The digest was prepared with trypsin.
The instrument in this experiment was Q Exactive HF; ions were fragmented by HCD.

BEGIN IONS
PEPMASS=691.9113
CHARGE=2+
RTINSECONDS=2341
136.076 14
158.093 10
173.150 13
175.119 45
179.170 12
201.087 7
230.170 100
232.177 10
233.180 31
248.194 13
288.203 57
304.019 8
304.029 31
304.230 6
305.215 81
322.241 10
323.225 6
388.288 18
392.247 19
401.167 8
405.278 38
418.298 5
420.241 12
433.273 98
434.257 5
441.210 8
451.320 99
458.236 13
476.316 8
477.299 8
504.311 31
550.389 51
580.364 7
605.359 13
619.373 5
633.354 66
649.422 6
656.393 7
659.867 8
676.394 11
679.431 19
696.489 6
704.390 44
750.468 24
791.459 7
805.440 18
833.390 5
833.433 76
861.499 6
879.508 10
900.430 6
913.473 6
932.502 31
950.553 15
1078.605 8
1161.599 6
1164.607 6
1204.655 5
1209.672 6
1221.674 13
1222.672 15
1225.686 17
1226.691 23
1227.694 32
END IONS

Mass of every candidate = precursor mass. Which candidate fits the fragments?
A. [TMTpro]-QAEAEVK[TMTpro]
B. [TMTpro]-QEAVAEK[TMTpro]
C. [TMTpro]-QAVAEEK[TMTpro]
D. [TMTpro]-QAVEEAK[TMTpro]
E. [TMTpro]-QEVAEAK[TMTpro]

Chosen: A ([TMTpro]-QAEAEVK[TMTpro]). Matched b and y fragment ions: 12 for A, 7 for B, 7 for C, 6 for D and 4 for E.

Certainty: very high
Fragment annotation: 451.320 (y1), 550.389 (y2), 679.431 (y3), 750.468 (y4), 879.508 (y5), 950.553 (y6), 433.273 (b1), 504.311 (b2), 633.354 (b3), 704.390 (b4), 833.433 (b5), 932.502 (b6), 861.499 (y5-H2O), 405.278 (a1), 476.316 (a2), 605.359 (a3), 676.394 (a4), 805.440 (a5), 201.087 (int(AE)), 401.167 (int(AEAE)), 305.215 (intact tag)